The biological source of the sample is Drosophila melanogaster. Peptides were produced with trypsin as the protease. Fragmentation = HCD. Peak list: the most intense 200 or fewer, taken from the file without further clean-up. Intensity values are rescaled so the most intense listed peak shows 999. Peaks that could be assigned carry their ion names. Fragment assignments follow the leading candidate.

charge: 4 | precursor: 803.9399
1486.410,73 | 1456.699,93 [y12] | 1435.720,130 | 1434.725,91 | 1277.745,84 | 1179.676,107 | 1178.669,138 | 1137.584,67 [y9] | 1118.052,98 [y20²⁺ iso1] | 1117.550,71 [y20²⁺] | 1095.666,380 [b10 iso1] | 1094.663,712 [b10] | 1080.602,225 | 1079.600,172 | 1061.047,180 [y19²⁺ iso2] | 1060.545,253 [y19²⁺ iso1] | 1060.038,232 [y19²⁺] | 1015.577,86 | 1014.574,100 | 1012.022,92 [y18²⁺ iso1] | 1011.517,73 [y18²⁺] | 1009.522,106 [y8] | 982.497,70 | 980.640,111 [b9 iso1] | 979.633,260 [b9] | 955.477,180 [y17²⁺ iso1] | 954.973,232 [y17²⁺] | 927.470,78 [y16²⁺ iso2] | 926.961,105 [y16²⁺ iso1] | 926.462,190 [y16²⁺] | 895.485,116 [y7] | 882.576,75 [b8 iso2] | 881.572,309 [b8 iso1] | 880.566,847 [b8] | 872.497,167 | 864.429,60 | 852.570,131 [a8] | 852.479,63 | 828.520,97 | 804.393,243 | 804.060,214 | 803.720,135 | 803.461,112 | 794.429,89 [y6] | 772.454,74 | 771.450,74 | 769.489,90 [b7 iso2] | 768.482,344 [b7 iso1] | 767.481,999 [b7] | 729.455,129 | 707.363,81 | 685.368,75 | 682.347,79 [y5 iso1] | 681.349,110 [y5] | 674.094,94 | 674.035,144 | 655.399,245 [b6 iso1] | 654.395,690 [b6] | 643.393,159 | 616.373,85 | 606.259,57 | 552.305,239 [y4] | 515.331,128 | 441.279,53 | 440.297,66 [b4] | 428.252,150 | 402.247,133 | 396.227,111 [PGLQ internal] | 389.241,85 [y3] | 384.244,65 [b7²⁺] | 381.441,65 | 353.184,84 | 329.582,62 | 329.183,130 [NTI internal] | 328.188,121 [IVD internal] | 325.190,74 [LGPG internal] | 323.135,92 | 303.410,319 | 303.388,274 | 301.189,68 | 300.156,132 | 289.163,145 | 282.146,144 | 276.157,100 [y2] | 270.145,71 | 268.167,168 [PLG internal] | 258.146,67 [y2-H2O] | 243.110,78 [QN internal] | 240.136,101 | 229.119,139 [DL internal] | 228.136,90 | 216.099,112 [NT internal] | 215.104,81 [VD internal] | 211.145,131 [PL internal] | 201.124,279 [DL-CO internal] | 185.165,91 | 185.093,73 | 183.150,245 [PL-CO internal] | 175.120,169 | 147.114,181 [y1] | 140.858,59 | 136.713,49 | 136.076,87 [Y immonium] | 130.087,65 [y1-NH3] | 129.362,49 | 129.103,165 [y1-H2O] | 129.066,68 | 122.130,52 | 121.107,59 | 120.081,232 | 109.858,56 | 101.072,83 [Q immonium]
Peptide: RLGIVDLLVDPLGPGLQPAEQNTIEYLEK with a sodium ion in place of a proton (+21.982 Da); the site is not settled (prob. 90%)
Source protein: Trifunctional enzyme subunit alpha, mitochondrial (Mtpalpha, Q9V397); Position in protein: 225-253; Organism: Drosophila melanogaster; Measured neutral mass: 3211.730 Da